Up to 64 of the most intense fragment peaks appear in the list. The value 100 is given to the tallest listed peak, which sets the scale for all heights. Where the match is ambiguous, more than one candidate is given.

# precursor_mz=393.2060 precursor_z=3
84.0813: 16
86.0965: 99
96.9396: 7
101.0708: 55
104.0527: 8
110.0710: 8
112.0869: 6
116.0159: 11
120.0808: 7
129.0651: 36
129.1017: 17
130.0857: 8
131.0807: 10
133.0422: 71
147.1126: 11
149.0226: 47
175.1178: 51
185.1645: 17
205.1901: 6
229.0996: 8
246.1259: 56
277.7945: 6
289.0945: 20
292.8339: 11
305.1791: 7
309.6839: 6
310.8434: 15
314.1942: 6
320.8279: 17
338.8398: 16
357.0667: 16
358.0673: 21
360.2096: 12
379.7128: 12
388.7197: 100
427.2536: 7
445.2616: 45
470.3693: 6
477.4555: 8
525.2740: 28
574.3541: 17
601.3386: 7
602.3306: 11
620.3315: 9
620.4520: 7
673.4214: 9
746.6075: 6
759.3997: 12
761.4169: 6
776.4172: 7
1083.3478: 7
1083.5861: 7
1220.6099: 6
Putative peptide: GAC[Carbamidomethyl]IGTSSLRR, probability 99%
Error: -6.1 ppm
Matched intensity: 55%
Backbone bonds with an ion: 6 of 10
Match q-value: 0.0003
Organism: Nitrospira moscoviensis
Precursor neutral mass: 1176.596 Da
Residues the ladder does not order: G1-A2, S7-R10
What each peak is:
y1 175.1178
y5²⁺ 309.6839
y6²⁺ 360.2096
y7²⁺ 388.7197
y8²⁺ 445.2616
y9²⁺ 525.2740
b2 129.0651
b3 289.0945
y2-NH3 314.1942
y5-NH3 601.3386
y7-NH3 759.3997
y7-H2O²⁺ 379.7128
a2 101.0708
imm(L/I) 86.0965
imm(R-NH3) 112.0869
imm(C(cam)) 133.0422

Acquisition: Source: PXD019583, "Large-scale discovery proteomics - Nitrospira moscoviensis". Derived from Nitrospira moscoviensis. The sample: run type: fraction series; strain: M-1; genome: NZ_CP011801.1; material: cells; medium: NOB mineral salts medium with nitrite; setting: membrane bioreactor, steady state; extract: soluble protein fraction, high pH reversed-phase fractionated; fraction: high pH fraction 5. Protease: trypsin. The peptides were measured on Q Exactive.